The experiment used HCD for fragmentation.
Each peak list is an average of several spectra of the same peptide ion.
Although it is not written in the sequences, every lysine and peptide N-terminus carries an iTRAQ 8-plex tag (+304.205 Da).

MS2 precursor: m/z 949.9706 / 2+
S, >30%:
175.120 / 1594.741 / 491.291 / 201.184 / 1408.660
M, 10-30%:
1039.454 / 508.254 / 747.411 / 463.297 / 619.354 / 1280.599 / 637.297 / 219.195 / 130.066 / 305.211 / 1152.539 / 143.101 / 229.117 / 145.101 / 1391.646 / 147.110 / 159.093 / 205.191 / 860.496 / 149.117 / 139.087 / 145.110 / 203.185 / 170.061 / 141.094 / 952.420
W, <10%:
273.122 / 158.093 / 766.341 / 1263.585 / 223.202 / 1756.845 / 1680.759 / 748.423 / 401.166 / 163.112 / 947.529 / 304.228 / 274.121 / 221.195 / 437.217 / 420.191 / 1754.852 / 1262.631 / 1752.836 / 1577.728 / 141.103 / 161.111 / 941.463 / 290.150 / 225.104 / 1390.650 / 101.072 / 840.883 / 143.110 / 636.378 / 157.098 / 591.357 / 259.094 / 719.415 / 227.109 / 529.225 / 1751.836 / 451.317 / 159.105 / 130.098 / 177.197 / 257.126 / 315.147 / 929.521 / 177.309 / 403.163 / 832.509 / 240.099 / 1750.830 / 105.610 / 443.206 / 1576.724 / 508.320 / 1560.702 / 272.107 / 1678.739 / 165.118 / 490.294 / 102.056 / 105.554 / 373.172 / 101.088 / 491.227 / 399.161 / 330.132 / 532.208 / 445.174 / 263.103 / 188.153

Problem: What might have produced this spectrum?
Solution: WQQISWEEAFDR (high)

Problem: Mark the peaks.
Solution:
- 175.120: y1
- 290.150: y2
- 437.217: y3
- 508.254: y4
- 637.297: y5
- 766.341: y6
- 952.420: y7
- 1039.454: y8
- 1152.539: y9
- 1280.599: y10
- 1408.660: y11
- 491.291: b1
- 619.354: b2
- 747.411: b3
- 860.496: b4
- 947.529: b5
- 158.093: y1-NH3
- 273.122: y2-NH3
- 420.191: y3-NH3
- 491.227: y4-NH3
- 1390.650: y11-H2O
- 929.521: b5-H2O
- 463.297: a1
- 591.357: a2
- 719.415: a3
- 832.509: a4
- 941.463: prec-NH3++
- 257.126: QQ internal
- 259.094: EE internal
- 263.103: FD internal
- 274.121: SW internal
- 330.132: EEA internal
- 403.163: SWE internal
- 445.174: WEE internal
- 532.208: SWEE internal
- 101.072: Imm-Q
- 102.056: Imm-E
- 159.093: Imm-W
- 305.211: tag ion
- 748.423: b3 iso1

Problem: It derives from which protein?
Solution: Formate dehydrogenase-O major subunit (fdoG, P32176), residues 121 to 132.